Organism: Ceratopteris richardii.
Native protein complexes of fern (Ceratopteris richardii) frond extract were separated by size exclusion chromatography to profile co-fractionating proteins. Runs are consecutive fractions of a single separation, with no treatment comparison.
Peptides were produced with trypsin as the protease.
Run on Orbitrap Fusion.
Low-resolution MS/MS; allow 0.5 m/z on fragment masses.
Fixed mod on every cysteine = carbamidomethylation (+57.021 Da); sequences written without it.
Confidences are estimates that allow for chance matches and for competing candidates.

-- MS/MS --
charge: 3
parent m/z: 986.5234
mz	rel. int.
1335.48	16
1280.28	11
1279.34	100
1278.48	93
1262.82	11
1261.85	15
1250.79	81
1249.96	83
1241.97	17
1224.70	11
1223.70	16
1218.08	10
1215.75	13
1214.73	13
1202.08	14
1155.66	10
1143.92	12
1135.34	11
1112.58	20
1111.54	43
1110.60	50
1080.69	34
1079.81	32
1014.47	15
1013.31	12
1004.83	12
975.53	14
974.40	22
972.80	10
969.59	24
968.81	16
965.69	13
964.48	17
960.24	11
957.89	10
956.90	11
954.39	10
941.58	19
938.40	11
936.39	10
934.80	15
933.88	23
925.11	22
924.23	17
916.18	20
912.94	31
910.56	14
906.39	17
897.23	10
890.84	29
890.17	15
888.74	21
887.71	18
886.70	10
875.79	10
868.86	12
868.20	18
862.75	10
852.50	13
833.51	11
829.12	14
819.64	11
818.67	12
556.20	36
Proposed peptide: GTMLGPDQPVILHM(+15.99)LDIPPAVESLNGVK [highly likely]
Modifications: oxidation on M14
Chemical formula: C131H217N33O40S2
Explained intensity: 30%
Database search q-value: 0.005
From protein: Malate dehydrogenase (KP509_16G081700, A0A8T2T165)
Residues whose order the peaks leave open: G1-L4, P6-D7, P9-D16, P18-S23, L24-K28
Labelled peaks:
556.20 → y11++
868.20 → b16++
1079.81 → y20++
1110.60 → y11+
1111.54 → y11+ M+1
1143.92 → y21++
1214.73 → b23++
1223.70 → y12+
1224.70 → y12+ M+1
1249.96 → y23++
1278.48 → y24++